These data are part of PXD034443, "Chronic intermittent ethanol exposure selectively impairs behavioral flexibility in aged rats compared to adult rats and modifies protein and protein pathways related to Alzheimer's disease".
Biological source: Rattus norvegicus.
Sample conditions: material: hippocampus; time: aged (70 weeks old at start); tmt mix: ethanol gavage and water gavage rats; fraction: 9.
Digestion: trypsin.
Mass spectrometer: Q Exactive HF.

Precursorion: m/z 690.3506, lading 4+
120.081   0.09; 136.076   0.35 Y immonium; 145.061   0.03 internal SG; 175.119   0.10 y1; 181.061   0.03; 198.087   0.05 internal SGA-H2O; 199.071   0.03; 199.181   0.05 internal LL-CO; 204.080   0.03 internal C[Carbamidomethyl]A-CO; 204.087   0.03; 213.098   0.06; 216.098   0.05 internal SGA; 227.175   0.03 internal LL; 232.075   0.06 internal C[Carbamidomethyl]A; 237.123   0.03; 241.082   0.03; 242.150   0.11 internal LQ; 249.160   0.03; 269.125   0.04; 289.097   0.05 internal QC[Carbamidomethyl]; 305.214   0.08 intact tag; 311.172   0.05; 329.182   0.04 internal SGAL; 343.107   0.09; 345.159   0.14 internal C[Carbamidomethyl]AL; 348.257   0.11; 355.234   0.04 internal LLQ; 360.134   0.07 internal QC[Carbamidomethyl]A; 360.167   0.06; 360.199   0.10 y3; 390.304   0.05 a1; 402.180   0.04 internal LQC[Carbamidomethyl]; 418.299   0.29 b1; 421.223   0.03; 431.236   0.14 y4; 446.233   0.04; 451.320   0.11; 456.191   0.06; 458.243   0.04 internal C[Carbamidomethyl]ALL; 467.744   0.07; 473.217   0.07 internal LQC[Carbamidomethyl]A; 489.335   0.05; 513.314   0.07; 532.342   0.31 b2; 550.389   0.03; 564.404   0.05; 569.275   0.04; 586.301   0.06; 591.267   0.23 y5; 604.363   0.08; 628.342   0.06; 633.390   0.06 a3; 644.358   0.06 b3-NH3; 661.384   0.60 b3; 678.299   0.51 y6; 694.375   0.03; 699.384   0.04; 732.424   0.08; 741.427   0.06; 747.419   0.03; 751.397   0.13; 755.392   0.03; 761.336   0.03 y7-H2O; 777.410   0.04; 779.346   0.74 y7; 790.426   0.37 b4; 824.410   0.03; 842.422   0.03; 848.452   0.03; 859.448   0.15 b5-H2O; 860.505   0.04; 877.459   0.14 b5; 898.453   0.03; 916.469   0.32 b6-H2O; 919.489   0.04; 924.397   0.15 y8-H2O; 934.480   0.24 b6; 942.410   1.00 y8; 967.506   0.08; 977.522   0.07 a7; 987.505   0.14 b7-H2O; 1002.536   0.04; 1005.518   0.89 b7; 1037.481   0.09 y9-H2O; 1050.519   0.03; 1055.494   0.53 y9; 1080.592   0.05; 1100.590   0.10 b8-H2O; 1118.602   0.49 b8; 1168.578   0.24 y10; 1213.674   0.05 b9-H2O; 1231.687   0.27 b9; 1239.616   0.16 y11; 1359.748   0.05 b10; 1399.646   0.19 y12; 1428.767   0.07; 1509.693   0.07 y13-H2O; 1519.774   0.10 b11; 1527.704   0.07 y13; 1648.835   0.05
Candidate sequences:
* [TMTpro]-LNEESGALLQC[Carbamidomethyl]ALLYTSC[Carbamidomethyl]AGQR - 0.99
PTMs: a TMTpro tag on the N-terminus, carbamidomethylation on C11 and carbamidomethylation on C18; Chemical formula: C110[13C]7H193N31[15N]2O39S2; Calculated monoisotopic mass: 2757.3750 Da; Precursor mass error: -0.6 ppm; Share of listed intensity explained: 81%; Backbone bonds with an ion: 20 of 21; Protein's organism: Rattus norvegicus